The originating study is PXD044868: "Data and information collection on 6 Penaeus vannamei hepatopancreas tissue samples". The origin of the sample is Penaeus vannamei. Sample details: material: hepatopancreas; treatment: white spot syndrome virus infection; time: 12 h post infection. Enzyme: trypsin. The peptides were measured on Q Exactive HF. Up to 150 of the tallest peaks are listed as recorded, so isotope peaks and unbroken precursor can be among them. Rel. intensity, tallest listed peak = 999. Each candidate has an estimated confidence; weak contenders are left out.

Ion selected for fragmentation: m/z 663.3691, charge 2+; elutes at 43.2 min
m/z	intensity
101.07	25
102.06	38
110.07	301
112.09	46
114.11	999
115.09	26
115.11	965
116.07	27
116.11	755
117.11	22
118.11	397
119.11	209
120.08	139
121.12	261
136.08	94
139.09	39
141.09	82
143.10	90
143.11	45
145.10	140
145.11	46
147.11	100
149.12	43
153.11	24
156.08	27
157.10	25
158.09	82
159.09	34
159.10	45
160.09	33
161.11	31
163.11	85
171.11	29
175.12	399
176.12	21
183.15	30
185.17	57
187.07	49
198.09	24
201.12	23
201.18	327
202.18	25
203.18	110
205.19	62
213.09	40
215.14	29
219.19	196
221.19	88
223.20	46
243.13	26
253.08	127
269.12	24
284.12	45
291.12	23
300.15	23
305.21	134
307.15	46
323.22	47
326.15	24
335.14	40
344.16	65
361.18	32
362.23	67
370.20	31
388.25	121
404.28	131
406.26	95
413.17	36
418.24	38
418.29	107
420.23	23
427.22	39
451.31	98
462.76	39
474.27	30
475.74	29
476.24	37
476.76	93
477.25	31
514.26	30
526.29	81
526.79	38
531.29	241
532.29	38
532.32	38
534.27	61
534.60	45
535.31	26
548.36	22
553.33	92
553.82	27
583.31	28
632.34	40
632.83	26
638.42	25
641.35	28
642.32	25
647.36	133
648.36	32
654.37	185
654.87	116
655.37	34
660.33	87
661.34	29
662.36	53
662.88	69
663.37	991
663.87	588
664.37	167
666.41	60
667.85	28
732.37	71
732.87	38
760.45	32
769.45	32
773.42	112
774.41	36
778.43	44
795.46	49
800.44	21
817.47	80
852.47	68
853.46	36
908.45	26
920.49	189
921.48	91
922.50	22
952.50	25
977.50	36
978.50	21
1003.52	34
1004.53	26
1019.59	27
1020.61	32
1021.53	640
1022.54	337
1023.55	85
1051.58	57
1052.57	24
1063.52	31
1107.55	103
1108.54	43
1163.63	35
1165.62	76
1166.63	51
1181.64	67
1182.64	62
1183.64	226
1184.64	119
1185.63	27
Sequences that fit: {"(itraq8)-TFLEGLGER": "99%"}
Chemical formula: C52[13C]7H96N15[15N]O18 | Calculated monoisotopic mass: 1324.7294 Da | Mass error: -4.3 ppm | Bonds covered: 7 of 8 | Organism: Penaeus vannamei | Order taken from the database: G7-E8
Identified fragments: 175.12 is y1+; 361.18 is y3+; 474.27 is y4+; 531.29 is y5+; 660.33 is y6+; 773.42 is y7+; 920.49 is y8+; 406.26 is b1+; 553.33 is b2+; 666.41 is b3+; 795.46 is b4+; 852.47 is b5+; 158.09 is y1-NH3+; 344.16 is y3-NH3+; 514.26 is y5-NH3+; 642.32 is y6-H2O+; 535.31 is b2-H2O+; 638.42 is a3+; 654.37 is prec-H2O++; 663.37 is prec++; 300.15 is internal-LEG; 102.06 is E immonium; 112.09 is R-NH3 immonium; 114.11 is tag reporter; 115.11 is tag reporter; 116.11 is tag reporter; 117.11 is tag reporter; 118.11 is tag reporter; 119.11 is tag reporter; 121.12 is tag reporter; 176.12 is y1+ 13C; 532.29 is y5+ 13C; 654.87 is prec-H2O++ 13C; 655.37 is prec-H2O++ 13C2; 661.34 is y6+ 13C; 663.87 is prec++ 13C; 664.37 is prec++ 13C2; 921.48 is y8+ 13C; 922.50 is y8+ 13C2